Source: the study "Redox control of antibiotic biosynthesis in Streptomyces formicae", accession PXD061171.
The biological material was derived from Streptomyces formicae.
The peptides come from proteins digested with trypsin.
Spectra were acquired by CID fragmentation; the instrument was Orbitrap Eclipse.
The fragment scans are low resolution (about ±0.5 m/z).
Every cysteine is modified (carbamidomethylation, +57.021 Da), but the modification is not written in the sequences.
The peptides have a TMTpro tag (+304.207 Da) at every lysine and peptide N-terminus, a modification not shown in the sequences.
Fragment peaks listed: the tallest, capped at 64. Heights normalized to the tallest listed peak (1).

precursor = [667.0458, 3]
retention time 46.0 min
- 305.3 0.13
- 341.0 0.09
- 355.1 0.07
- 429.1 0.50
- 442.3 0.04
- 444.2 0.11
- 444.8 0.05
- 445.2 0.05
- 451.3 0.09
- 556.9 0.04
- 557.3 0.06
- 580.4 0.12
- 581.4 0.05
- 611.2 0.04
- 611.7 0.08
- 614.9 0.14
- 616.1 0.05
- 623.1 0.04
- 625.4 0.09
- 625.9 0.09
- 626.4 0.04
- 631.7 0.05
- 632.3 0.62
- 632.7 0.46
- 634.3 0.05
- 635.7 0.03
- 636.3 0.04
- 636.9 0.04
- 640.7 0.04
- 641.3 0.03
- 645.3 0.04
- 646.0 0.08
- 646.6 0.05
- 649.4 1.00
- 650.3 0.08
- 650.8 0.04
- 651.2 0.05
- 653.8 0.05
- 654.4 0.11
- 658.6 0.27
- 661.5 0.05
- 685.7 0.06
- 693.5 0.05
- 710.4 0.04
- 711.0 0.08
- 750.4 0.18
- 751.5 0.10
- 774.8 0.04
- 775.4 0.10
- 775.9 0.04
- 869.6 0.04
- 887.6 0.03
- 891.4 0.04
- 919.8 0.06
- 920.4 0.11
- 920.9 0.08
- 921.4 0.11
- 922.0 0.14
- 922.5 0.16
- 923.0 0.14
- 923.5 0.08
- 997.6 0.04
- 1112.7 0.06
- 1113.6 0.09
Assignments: 451.3 is y1 | 580.4 is y2 | 693.5 is y3 | 750.4 is y4 | 887.6 is y5 | 442.3 is b1 | 997.6 is b6 | 1112.7 is b7 | 625.4 is b8++ | 653.8 is b9++ | 710.4 is b10++ | 775.4 is b11++ | 1113.6 is y7-NH3 | 444.2 is y5++ or y9+++ | 581.4 is y2 iso1 | 751.5 is y4 iso1
Candidate sequences:
#1 HQVTVQDHGLEK (prob. 99%)
Mods: only the fixed ones | Chemical formula: C75[13C]14H145N21[15N]4O26 | Error: +0.6 ppm | Matched intensity: 18% | Backbone bonds with an ion: 7 of 11 | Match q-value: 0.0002 | Source protein: Glutamate synthase [NADPH] large chain (KY5_2001c, A0A291Q5M9) | Position in protein: 1226-1237